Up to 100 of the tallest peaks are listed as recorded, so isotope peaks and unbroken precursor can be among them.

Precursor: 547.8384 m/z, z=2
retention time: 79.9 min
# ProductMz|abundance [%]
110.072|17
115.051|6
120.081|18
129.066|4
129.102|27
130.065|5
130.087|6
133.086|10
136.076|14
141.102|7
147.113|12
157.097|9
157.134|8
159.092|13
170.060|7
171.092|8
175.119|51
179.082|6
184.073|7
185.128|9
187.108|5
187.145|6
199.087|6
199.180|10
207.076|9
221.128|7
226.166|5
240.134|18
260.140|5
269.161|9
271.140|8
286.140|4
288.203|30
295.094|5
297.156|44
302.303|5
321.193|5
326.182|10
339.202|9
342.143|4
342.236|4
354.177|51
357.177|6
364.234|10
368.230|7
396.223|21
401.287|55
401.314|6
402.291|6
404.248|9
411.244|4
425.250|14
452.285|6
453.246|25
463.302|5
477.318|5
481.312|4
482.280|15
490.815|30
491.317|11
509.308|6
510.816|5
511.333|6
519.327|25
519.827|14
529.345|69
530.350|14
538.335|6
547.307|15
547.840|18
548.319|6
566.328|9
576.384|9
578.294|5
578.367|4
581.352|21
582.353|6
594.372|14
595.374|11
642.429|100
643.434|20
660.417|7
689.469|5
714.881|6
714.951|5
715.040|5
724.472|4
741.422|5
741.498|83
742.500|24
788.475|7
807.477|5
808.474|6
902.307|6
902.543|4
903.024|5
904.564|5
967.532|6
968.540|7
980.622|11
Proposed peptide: (pyro)-QK(gg)VLQLIR
Estimated probability: 0.99
Modified residues: cyclisation to pyroglutamate on the N-terminus and a diglycine remnant of ubiquitin on K2 | Chemical formula: C49H87N15O13 | Explained intensity: 45% | Bond coverage: 6 of 7 | Source protein: Class E vacuolar protein-sorting machinery protein HSE1 (A0A0F7SVH4) | Location: 108-115 | Measured neutral mass: 1093.662 Da | Order not fixed by the main ion series: Q1-K2
What each peak is:
ion	m/z
y1	175.119
y2	288.203
y3	401.287
y4	529.345
y5	642.429
y6	741.498
b2	354.177
b3	453.246
b4	566.328
b6	807.477
y4-H2O	511.333
y6-NH3	724.472
b7-H2O	902.543
a2	326.182
a3	425.250
a4	538.335
precursor++	547.840
y3 isotope	402.291
y4 isotope	530.350
y5 isotope	643.434
y6 isotope	742.500

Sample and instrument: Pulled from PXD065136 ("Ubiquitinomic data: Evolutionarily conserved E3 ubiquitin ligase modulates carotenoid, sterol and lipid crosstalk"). The analysed material came from Phaffia rhodozyma. Conditions of this sample: strain: CBS 6938; genotype: wild type; material: cells; time: 12 h culture; extract: K-ε-GG ubiquitin remnant peptide enrichment. The digesting enzyme was trypsin. Peptides were fragmented with HCD and the spectra were recorded on Q Exactive HF-X.